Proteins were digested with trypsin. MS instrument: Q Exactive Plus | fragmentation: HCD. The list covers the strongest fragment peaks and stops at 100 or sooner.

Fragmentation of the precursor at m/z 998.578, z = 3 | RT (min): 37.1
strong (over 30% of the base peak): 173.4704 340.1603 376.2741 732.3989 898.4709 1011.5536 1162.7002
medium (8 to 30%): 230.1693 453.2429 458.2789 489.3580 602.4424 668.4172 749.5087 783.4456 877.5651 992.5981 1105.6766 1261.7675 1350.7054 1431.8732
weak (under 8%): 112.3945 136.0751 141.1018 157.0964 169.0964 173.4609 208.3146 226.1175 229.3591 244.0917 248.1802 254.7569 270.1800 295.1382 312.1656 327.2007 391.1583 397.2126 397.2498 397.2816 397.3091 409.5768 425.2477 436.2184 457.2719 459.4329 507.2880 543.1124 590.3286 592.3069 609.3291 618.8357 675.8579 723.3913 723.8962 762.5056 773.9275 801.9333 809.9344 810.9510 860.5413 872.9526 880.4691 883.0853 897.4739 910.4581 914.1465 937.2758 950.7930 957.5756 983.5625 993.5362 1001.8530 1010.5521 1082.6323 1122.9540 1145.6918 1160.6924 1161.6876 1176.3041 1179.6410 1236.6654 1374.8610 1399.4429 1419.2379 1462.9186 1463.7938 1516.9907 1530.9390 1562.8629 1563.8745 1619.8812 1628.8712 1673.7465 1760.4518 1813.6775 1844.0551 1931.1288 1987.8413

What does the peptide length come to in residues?
A total of 24 residues.

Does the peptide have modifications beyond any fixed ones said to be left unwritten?
Yes - a TMT 6/10/11-plex tag on the N-terminus and a TMT 6/10/11-plex tag on K24.

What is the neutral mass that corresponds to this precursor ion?
The expression (m/z − 1.00728) × 3 evaluates to 2992.712 Da.

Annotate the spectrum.
int. PA-CO 141.1018
int. VG 157.0964
int. PA 169.0964
int. PAG 226.1175
intact tag 230.1693
int. DQ 244.0917
int. IVG 270.1800
int. NIV 327.2007
int. PAGN 340.1603
y1 376.2741
int. DQF 391.1583
int. PAGNI 453.2429
b2 458.2789
y2 489.3580
y3 602.4424
b4 668.4172
y4 749.5087
b5 783.4456
y5-NH3 860.5413
y5 877.5651
b6 898.4709
a7 983.5625
y6 992.5981
b7-H2O 993.5362
b7 1011.5536
y7 1105.6766
y8 1162.7002
b9 1179.6410
b10 1236.6654
y9 1261.7675
b11 1350.7054
y10 1374.8610
y11 1431.8732
b12 1463.7938
y12 1530.9390
b13 1562.8629
b13 M+1 1563.8745
b14 1619.8812

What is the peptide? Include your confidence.
(+229.16)-VEPIDDLPAGNIVGLVGIDQFLLK(+229.16)
Confidence: 99%

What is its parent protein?
Elongation factor 2 (CTHT_0033570, G0S5T7, Chaetomium thermophilum), residues 444 to 467.

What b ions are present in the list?
b2, b4, b5, b6, b7, b9, b10, b11, b12, b13 and b14.